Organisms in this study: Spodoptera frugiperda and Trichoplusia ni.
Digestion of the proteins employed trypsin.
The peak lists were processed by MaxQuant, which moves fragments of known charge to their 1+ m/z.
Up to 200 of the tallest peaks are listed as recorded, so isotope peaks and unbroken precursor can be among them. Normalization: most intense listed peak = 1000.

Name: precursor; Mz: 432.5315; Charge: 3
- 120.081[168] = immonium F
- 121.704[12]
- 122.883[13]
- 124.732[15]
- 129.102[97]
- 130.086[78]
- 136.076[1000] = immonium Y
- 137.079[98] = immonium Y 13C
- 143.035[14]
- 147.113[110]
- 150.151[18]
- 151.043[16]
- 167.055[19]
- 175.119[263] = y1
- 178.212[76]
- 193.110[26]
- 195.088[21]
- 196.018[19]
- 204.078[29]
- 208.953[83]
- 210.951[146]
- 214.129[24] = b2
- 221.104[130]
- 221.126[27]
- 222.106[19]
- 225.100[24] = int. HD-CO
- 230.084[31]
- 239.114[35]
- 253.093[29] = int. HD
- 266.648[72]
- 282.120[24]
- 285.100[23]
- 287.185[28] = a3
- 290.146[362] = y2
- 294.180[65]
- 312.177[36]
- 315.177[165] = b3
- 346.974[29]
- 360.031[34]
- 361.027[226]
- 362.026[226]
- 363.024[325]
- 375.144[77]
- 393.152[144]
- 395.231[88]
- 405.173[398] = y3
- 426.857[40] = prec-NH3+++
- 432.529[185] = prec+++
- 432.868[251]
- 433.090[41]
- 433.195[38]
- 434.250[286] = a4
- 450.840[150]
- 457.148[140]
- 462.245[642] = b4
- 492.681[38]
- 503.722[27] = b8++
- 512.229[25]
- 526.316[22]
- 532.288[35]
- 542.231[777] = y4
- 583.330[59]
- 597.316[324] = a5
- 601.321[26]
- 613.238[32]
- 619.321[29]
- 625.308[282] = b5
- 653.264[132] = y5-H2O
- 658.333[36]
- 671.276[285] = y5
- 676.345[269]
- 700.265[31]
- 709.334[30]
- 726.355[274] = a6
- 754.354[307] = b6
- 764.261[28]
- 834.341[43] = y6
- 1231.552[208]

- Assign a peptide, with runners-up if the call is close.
  RGTFYEHDDR, 0.99

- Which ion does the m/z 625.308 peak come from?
  For m/z 625.308, the assignment is b5: the first 5 residues (RGTFY), charge 1+.

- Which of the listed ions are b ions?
  b2, b3, b4, b5, b6 and b8.